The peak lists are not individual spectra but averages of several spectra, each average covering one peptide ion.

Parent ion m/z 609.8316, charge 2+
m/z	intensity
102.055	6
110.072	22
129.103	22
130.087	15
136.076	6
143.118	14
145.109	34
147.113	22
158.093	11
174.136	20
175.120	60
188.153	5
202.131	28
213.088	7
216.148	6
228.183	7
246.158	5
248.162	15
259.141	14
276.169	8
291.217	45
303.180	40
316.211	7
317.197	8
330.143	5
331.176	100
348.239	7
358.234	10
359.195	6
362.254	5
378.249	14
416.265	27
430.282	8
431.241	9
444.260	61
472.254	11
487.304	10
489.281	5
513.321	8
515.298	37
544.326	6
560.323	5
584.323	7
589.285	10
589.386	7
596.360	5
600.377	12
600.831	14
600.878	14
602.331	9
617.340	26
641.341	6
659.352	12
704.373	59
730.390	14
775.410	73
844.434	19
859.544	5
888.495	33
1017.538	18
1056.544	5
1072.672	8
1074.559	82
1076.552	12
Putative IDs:
#1 [iTRAQ4plex]-GELASGANVTR, probability 99%
Modifications: an iTRAQ 4-plex tag on the N-terminus; Formula: C47[13C]3H87N16[15N]O18; Calculated monoisotopic mass: 1217.6486 Da; Intensity explained: 64%; Cleavages seen: 10 of 10; Order taken from the database: none
What each peak is: 102.06 = E immonium | 145.11 = tag ion | 158.09 = y1-NH3 | 174.14 = a1 | 175.12 = y1 | 202.13 = b1 | 259.14 = y2-NH3 | 276.17 = y2 | 303.18 = a2 | 330.14 = internal-SGAN | 331.18 = b2 | 416.27 = a3 | 444.26 = b3 | 472.25 = y4-NH3 | 487.30 = a4 | 489.28 = y4 | 515.30 = b4 | 560.32 = y5 | 584.32 = b5-H2O | 600.83 = parent-H2O 2+ | 602.33 = b5 | 617.34 = y6 | 641.34 = b6-H2O | 659.35 = b6 | 704.37 = y7 | 730.39 = b7 | 775.41 = y8 | 844.43 = b8 | 888.50 = y9 | 1017.54 = y10

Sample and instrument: Source organism: Plasmodium falciparum. These are HCD spectra.